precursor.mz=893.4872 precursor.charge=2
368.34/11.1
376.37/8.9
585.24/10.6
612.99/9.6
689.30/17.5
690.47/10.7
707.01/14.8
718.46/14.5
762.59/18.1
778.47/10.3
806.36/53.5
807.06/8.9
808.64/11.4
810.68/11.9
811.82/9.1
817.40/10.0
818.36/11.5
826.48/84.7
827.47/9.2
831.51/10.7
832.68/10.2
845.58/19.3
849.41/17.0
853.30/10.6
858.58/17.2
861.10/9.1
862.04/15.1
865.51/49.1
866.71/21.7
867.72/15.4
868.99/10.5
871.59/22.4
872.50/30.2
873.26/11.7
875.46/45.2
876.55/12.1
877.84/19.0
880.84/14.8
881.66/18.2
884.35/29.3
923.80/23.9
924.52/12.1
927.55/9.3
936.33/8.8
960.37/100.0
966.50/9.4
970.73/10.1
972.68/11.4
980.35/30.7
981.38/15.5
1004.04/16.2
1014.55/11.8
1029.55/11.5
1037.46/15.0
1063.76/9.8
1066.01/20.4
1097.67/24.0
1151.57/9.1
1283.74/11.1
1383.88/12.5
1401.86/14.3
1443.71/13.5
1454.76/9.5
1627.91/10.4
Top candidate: (tmt)-LC(cam)GEGVDQLSLPLR
Probability: 0.99
Modifications: a TMT 6/10/11-plex tag on the N-terminus and carbamidomethylation on C2; Bond coverage: 7 of 13; Protein: 2-aminomuconic semialdehyde dehydrogenase (Aldh8a1, D3ZXY4); Protein's organism: Rattus norvegicus; Observed mass: 1784.960 Da; Stretches of unproven order: G3-E4, G5-V6, Q8-L9, S10-L11, P12-R14
Fragment assignments: y5 (585.24), y7 (826.48), y10 (1097.67), y12 (1283.74), y13 (1443.71), b4 (689.30), b6 (845.58), b7 (960.37), b11 (1401.86), y8-NH3 (924.52), a5 (718.46), a6 (817.40), precursor-H2O++ (884.35)

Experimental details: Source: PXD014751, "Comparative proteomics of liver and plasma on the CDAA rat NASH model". The sample was taken from Rattus norvegicus. Recorded for this sample: strain: Han Wistar (RjHan:WI); time: 12 weeks on diet; diet: CDAA and CSAA animals mixed in one TMT plex. The digestion used trypsin. Run on Orbitrap Fusion Lumos, fragmented with CID. Fragment tolerance: 0.5 m/z.